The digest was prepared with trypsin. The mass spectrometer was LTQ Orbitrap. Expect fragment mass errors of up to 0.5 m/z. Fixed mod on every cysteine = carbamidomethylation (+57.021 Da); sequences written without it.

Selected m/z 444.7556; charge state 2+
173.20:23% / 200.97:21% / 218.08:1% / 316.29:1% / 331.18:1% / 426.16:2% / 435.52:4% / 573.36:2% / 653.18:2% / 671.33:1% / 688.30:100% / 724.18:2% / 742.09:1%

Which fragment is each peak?
688.30: y6 | 173.20: a2 | 200.97: b2 | 435.52: precursor-H2O++ | 426.16: y4-H2O | 724.18: b7-H2O | 218.08: y2 | 331.18: y3

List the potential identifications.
{"TVDELLAK": 0.99}